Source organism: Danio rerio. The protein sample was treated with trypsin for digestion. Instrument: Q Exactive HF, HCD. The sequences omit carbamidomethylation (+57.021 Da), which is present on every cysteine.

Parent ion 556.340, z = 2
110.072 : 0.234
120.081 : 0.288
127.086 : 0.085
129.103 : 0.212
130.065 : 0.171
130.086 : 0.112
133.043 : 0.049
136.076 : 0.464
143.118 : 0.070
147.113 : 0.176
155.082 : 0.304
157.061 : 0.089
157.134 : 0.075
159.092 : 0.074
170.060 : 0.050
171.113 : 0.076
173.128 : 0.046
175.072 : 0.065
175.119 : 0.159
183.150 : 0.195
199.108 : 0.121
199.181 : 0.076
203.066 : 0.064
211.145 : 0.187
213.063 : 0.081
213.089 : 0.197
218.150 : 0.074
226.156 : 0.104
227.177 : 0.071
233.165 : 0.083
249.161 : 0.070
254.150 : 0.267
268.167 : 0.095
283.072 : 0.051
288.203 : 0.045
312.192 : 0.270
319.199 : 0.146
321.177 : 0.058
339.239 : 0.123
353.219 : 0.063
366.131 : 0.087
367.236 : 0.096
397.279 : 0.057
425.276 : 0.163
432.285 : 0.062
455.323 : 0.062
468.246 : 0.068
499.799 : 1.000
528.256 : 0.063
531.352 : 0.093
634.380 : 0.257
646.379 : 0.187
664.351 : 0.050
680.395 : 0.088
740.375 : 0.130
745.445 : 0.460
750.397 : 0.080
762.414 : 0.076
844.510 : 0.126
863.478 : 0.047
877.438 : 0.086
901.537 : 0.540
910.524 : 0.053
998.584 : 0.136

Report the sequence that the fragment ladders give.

Taking the precursor at m/z 556.340 with its charge of 2+, we get a neutral mass of 1110.665 Da.

y series, C-terminal end first, starting from the mass of water plus a proton (19.018):
y1 147.113: +128.095 = K
y2 218.150: +71.037 = A
y3 319.199: +101.049 = T
y4 432.285: +113.086 = L/I
y5 531.352: +99.067 = V
y6 646.379: +115.027 = D
y7 745.445: +99.066 = V
y8 844.510: +99.065 = V
y9 901.537: +57.027 = G
y10 998.584: +97.047 = P
Whole peptide (MH+) minus the last y ion: 113.09 = L/I

The b-ion series, read from the N-terminus, with a start of 1.007 (one proton):
b2 211.145: +210.138 = a gap (could be L/I + P, in either order)
b3 268.167: +57.022 = G
b4 367.236: +99.069 = V
b? 680.395: +313.159 = an unassigned stretch

Peptide: LPGVVDVITAK | calculated mass: 1110.665 Da. These steps cannot tell L from I.

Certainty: 0.99
Assignments:
- y10^2, 499.799
- y9, 901.537
- y7, 745.445
- int(PG), 155.082
- int(PGV), 254.150
- y1-H2O, 129.103
- a2, 183.150
- y6, 646.379
- b2, 211.145
- y1, 147.113
- y3, 319.199
- y10, 998.584
- y8, 844.510
- a4, 339.239
- y1-NH3, 130.086
- b4, 367.236
- b3, 268.167
- y5, 531.352
- b7, 680.395
- int(PG-CO), 127.086
- y2, 218.150
- int(PGVVD), 468.246
- int(PGVV), 353.219
- y4, 432.285